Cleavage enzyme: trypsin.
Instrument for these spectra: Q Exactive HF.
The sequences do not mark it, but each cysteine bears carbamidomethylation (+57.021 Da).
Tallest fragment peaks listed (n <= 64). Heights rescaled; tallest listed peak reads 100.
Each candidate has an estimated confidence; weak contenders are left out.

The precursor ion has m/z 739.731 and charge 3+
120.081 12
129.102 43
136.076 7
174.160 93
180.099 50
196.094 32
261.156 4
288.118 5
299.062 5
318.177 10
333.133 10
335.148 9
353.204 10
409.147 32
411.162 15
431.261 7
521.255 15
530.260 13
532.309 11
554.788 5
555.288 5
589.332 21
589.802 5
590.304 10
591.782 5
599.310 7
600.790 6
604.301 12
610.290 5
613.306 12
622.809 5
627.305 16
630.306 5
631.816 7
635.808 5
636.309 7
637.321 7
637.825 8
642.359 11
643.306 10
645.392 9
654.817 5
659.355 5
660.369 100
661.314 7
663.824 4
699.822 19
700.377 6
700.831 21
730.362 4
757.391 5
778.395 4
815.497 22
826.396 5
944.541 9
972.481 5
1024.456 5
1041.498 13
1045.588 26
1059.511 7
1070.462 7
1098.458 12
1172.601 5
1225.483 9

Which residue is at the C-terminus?
The residue is lysine (K).

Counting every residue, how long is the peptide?
It contains 21 residues.

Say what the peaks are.
129.10 -> y(1)-H2O | 261.16 -> y(2) | 318.18 -> y(3) | 431.26 -> y(4) | 532.31 -> y(5) | 645.39 -> y(6) | 757.39 -> b(7) | 815.50 -> y(8) | 944.54 -> y(9) | 972.48 -> b(9) | 1041.50 -> b(10)-H2O | 1045.59 -> y(10) | 1059.51 -> b(10) | 1172.60 -> b(11)

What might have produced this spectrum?
LPTM[+15.9949]QIGSQSITEGLLTLGNK [secure]